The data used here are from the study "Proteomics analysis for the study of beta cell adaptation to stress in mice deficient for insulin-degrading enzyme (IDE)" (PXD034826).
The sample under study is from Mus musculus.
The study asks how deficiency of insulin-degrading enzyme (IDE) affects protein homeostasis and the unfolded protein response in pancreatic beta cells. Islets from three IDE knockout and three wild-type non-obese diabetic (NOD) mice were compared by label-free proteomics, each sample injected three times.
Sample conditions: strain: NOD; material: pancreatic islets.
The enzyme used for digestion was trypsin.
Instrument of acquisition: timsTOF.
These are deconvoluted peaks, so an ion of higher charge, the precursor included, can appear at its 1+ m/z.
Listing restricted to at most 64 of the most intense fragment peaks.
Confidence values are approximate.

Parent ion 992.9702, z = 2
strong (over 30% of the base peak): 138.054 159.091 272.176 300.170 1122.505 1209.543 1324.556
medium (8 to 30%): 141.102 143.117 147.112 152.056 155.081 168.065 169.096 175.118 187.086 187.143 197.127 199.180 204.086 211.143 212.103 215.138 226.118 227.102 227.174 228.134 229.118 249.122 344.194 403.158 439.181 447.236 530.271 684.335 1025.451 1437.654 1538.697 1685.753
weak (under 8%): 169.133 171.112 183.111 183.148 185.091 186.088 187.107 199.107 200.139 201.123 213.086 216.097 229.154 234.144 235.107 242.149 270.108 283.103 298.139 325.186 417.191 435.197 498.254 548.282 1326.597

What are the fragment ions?
147.112	y1 +K
234.144	y2 +S
498.254	y4 +TY
684.335	y5 +W
1025.451	y8 +PED
1122.505	y9 +P
1209.543	y10 +S
1324.556	y11 +D
1437.654	y12 +L
1538.697	y13 +T
1685.753	y14 +F
300.170	b2 +LW
447.236	b3 +F
548.282	b4 +T
530.271	b4-H2O
272.176	a2
185.091	internal SP
187.143	internal TL-CO
197.127	internal TL-H2O
199.107	internal PE-CO
201.123	internal LD-CO
215.138	internal TL
227.102	internal PE
229.118	internal LD
249.122	internal FT
403.158	internal DWT
417.191	internal WFT-H2O
435.197	internal WFT
439.181	internal PPED
159.091	imm W

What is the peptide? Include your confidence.
LWFTLDSPPEDWTYSK
ID confidence: 99%
Next best: none close

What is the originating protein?
NADH-cytochrome b5 reductase 1 (Cyb5r1, Q9DB73), residues 239 to 254.